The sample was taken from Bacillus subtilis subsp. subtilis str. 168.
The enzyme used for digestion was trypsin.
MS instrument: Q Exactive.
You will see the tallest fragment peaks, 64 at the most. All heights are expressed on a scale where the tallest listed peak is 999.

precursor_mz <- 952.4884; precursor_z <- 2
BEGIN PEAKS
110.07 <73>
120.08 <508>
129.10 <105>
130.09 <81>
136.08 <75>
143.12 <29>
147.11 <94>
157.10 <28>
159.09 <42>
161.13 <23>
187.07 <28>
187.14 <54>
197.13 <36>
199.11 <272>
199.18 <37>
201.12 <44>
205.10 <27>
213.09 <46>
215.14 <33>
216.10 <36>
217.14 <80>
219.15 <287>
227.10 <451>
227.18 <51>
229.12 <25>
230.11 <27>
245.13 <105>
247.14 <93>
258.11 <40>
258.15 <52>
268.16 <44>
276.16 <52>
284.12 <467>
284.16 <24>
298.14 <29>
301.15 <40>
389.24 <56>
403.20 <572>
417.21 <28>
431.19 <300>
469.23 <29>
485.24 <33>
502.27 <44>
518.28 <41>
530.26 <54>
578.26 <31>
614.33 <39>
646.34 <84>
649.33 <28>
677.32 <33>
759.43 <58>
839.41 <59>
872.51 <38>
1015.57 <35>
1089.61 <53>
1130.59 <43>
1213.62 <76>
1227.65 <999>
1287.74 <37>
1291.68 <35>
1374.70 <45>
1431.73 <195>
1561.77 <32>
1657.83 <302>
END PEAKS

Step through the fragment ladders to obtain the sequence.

In neutral form, the 2+ precursor at m/z 952.4884 has a mass of 1902.962 Da.

The y ladder begins at 19.018 (water plus a proton) and is read from the C-terminus:
y1 147.11: +128.09 = K
y2 276.16: +129.05 = E
y3 389.24: +113.08 = L/I
y4 518.28: +129.04 = E
y5 646.34: +128.06 = Q
y6 759.43: +113.09 = L/I
y7 872.51: +113.08 = L/I
y8 1015.57: +143.06 = E(+14.02)
y9 1130.59: +115.02 = D
y10 1227.65: +97.06 = P
y11 1374.70: +147.05 = F
y12 1431.73: +57.03 = G
y14 1657.83: +226.10 = a gap consistent with E + P
From the final y ion to the whole peptide (MH+): 246.14 = a gap consistent with F + V

The b ions, taken from the N-terminus, build up from a proton (1.007):
b2 247.14: +246.13 = a gap consistent with F + V
b? 530.26: +283.12 = a gap consistent with P + W
b? 677.32: +147.06 = F

Reading, N- to C-terminus: <246.13><226.10>GFPDE(me)LLQELEK (unresolved stretches are given as masses). Any L could be I.

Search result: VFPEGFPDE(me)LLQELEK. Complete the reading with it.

- VF: calculated 246.137, observed 246.13
- PE: calculated 226.095, observed 226.10
Total: 1902.961 Da calculated, 1902.962 Da from the precursor.

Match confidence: 85%
Peaks accounted for: 120.08 -> Imm-F; 129.10 -> y1-H2O; 130.09 -> y1-NH3; 147.11 -> y1; 187.07 -> int. EG; 199.11 -> int. PE-CO; 199.18 -> int. LL-CO; 205.10 -> int. GF; 213.09 -> int. PD; 217.14 -> int. FP-CO; 219.15 -> a2; 227.10 -> int. PE; 227.18 -> int. LL; 230.11 -> int. QE-CO; 245.13 -> int. FP; 247.14 -> b2; 258.11 -> int. QE; 258.15 -> y2-H2O; 276.16 -> y2; 284.12 -> int. PEG; 389.24 -> y3; 431.19 -> int. FPEG; 469.23 -> int. PDE(me)L; 518.28 -> y4; 530.26 -> b5; 614.33 -> y10++; 646.34 -> y5; 649.33 -> a6; 677.32 -> b6; 759.43 -> y6; 872.51 -> y7; 1015.57 -> y8; 1130.59 -> y9; 1227.65 -> y10; 1374.70 -> y11; 1431.73 -> y12; 1657.83 -> y14